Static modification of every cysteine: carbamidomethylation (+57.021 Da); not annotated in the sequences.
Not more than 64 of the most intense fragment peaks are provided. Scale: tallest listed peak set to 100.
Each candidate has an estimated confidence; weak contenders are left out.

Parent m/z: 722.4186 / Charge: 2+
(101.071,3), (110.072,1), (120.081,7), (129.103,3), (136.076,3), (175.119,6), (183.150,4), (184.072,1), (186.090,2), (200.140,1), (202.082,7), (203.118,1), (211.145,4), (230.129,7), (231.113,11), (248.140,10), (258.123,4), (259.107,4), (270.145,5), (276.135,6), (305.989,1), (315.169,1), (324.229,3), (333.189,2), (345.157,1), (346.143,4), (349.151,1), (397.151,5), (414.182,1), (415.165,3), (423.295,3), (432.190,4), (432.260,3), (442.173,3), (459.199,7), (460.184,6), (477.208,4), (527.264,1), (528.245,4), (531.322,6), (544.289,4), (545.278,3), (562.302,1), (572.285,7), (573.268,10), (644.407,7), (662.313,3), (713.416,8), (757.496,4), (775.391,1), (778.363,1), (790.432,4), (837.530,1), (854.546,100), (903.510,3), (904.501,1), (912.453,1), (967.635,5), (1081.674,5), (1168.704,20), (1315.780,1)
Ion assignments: y1 (175.119); y3 (333.189); y4 (432.260); y5 (531.322); y6 (644.407); y7 (757.496); y8 (854.546); y9 (967.635); y10 (1081.674); y11 (1168.704); y12 (1315.780); b2 (276.135); b4 (477.208); y8-NH3 (837.530); b2-H2O (258.123); b2-NH3 (259.107); b3-H2O (345.157); b3-NH3 (346.143); b4-H2O (459.199); b4-NH3 (460.184); b5-H2O (572.285); b5-NH3 (573.268); a1 (101.071); a2 (248.140); precursor-H2O²⁺ (713.416); int IP-CO (183.150); int SN-H2O (184.072); int SN (202.082); int IP (211.145); int SNI (315.169); int IPI (324.229); int FSN (349.151); int PIIV (423.295); immonium F (120.081)
Call: QFSNIPIIVVSAR (prob. 99%)
Chemical formula: C66H110N18O18
Precursor mass error: -1.3 ppm
Intensity explained: 77%
Bond coverage: 11 of 12
Measured neutral mass: 1442.823 Da

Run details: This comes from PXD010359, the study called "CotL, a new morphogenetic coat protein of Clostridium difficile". Sample species: Clostridioides difficile 630. Conditions of this sample: strain: 630; material: spores; extract: total spore proteins, urea 8 M. The peptides result from digestion with trypsin. The instrument was Q Exactive HF, and the fragmentation method was HCD.